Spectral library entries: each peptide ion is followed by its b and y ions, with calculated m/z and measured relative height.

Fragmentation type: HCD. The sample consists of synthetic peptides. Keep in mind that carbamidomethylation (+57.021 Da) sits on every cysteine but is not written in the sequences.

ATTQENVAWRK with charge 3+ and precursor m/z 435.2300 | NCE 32
560.330=100 y4,
489.293=52 y3,
902.484=49 y7,
773.442=46 y6,
566.299=45 y9²⁺,
147.113=40 y1,
173.092=40 b2,
659.399=25 y5,
451.746=12 y7²⁺,
616.823=12 y10²⁺,
515.775=11 y8²⁺,
303.214=7 y2

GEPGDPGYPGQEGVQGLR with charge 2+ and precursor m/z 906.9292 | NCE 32
1040.548=100 y10,
1357.686=31 y13,
679.347=30 y13²⁺,
813.897=18 y16²⁺,
520.778=13 y10²⁺,
773.310=7 b8,
1260.633=7 y12,
943.496=6 y9,
629.373=6 y6,
1203.612=6 y11,
602.309=5 y11²⁺,
758.416=4 y7,
345.224=3 y3,
473.283=3 y4,
175.119=2 y1,
886.474=2 y8,
1529.734=1 y15,
736.860=1 y14²⁺,
341.146=1 b4,
187.071=1 b2,
456.173=1 b5,
1472.713=1 y14,
572.352=1 y5,
284.124=1 b3,
610.247=1 b7

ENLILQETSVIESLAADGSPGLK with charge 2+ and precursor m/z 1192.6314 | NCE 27
1257.668=100 y13,
357.177=100 b3,
470.261=72 b4,
414.271=71 y4,
1144.584=69 y12,
744.389=51 y8,
1443.769=50 y15,
1544.817=50 y16,
815.426=48 y9,
1015.542=48 y11,
1673.859=40 y17,
558.325=36 y6,
583.345=31 b5,
1801.918=28 y18,
244.093=27 b2,
1356.737=26 y14,
673.352=24 y7,
1915.002=22 y19,
1127.594=20 b10,
941.494=20 b8,
840.446=18 b7,
928.510=13 y10

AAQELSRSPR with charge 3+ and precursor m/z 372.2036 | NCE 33
486.765=100 y8²⁺,
175.119=78 y1,
522.283=69 y9²⁺,
358.214=62 y6²⁺,
422.735=52 y7²⁺,
272.172=51 y2,
301.672=30 y5²⁺,
359.204=29 y3